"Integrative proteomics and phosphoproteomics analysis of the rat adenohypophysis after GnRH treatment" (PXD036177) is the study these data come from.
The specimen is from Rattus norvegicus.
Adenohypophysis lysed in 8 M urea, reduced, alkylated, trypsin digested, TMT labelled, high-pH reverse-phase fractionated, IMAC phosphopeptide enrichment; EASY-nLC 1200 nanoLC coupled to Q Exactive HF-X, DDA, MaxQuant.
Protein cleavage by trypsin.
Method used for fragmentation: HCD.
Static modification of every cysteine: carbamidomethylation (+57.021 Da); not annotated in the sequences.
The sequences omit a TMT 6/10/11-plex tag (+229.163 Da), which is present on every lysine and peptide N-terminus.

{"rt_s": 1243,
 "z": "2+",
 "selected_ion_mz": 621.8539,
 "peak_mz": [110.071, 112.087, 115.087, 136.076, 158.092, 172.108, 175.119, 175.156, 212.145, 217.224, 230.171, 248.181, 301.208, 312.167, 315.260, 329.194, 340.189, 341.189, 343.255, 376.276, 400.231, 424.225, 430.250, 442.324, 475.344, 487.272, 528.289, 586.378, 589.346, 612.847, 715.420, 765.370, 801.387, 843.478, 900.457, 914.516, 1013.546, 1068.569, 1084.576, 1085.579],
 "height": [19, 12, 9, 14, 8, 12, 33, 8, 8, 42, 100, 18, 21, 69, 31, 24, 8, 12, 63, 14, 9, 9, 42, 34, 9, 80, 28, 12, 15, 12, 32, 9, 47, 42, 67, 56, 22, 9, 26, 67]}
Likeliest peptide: LVGSEQAPGR, 99%
Modifications: only the fixed ones
Molecular formula: C50[13C]4H92N15[15N]O17
Backbone bonds with an ion: 7 of 9
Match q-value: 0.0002
Marked peaks: imm(R-NH3) 112.087 | y1-NH3 158.092 | y1 175.119 | intact tag 230.171 | y3-NH3 312.167 | a1 315.260 | y3 329.194 | b1 343.255 | y4 400.231 | b2 442.324 | y5 528.289 | b4 586.378 | prec-H2O²⁺ 612.847 | b5 715.420 | y8 801.387 | b6 843.478 | y9 900.457 | b7 914.516